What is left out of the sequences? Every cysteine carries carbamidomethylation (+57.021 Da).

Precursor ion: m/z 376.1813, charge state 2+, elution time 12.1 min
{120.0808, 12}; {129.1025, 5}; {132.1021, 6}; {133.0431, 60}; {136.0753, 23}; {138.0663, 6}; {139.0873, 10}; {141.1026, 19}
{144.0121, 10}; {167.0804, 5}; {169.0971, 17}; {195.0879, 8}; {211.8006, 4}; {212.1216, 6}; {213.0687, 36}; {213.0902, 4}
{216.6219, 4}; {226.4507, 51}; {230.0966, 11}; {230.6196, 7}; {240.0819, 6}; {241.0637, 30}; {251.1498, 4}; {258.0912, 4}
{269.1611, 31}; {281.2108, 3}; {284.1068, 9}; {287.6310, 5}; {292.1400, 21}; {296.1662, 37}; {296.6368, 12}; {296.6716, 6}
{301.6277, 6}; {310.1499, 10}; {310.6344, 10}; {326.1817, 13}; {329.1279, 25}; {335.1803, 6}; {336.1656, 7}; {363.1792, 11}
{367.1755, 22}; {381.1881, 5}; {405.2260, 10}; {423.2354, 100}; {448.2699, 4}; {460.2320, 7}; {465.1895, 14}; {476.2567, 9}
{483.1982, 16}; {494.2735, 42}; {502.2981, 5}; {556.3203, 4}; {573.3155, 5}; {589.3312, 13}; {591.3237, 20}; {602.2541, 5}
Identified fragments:
132.1021 y1
269.1611 y2
326.1817 y3
423.2354 y4
212.1216 y4++
494.2735 y5
591.3237 y6
296.1662 y6++
258.0912 b2
329.1279 b3
483.1982 b5
310.6344 b6++
251.1498 y2-H2O
405.2260 y4-H2O
240.0819 b2-H2O
465.1895 b5-H2O
602.2541 b6-H2O
301.6277 b6-H2O++
133.0431 a1
230.0966 a2
367.1755 prec-H2O++
141.1026 PA-CO internal
169.0971 PA internal
195.0879 GH internal
292.1400 PGH internal
363.1792 APGH internal
460.2320 PAPGH internal
Sequence: CPAPGHL (prob. 99%)
Formula: C32H50N10O9S
Calculated mass: 750.3483 Da
Bond coverage: 6 of 6
Taxon: Homo sapiens
Observed mass: 750.348 Da
Cleavage: one end was not made by the enzyme

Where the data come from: The sample was prepared from Homo sapiens. The study develops injectable hydrogels from decellularized human placental extracellular matrix, with and without tannic acid crosslinking, for wound healing. Proteomics was used to characterise the protein content of the decellularized placental matrix; the runs form no compared groups. Sample details: material: decellularized placental extracellular matrix. Proteolysis was carried out with trypsin. Instrument | Orbitrap Exploris 480.